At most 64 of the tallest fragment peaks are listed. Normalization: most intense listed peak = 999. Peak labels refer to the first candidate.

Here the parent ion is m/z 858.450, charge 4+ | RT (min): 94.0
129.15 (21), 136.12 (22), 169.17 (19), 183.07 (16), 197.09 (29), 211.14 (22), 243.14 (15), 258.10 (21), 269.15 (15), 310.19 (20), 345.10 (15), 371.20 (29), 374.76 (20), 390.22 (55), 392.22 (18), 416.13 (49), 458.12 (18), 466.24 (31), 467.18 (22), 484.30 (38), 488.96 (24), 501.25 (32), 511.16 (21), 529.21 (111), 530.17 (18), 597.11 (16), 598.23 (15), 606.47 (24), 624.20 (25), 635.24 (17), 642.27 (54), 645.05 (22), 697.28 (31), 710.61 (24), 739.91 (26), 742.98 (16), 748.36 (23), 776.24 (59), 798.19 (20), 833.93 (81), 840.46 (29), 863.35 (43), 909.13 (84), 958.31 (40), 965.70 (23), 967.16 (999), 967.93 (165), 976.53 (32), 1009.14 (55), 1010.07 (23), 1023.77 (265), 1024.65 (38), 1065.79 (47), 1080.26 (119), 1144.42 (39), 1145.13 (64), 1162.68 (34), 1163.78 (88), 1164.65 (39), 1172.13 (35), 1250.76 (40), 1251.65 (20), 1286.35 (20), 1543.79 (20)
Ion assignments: y1-H2O (129.15), immonium Y (136.12), b2 (197.09), b3 (310.19), y7(2+) (374.76), y4 (392.22), y9(2+) (488.96), y16(3+) (606.47), b7 (697.28), y7 (748.36), y21(3+) (776.24), y15(2+) (840.46), y8 (863.35), y16(2+) (909.13), y17(2+) (965.70), y9 (976.53), y18(2+) (1009.14), y19(2+) (1065.79), b22-H2O(2+) (1162.68), y21(2+) (1163.78), y23(2+) (1250.76), y24(2+) (1286.35)
Potential peptides:
#1 VPLGSENYASSPVISIHFLQDSLIDLKDSSAK - 99%
PTMs: none | Chemical formula: C153H244N38O51 | Calculated mass: 3429.7668 Da | Matched intensity: 22% | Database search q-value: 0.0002 | Source protein: THO complex 2 (Thoc2, Q8C690) | Residues: 44-75 | Observed mass: 3429.771 Da | Order not fixed by the main ion series: V1-P2, G4-N7, P12-V13, F18-L23, L26-D28, S29-K32

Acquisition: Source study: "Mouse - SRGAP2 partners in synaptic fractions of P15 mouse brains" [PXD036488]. The origin of the sample is Mus musculus. Sample conditions: strain: Swiss; material: brain synaptic membrane fraction; time: postnatal day 15; extract: co-immunoprecipitation, on-bead tryptic digest. Enzyme used for proteolysis: trypsin. Precursors were fragmented using HCD; instrument: Orbitrap Fusion. MS2 resolution: low (0.5 m/z tolerance).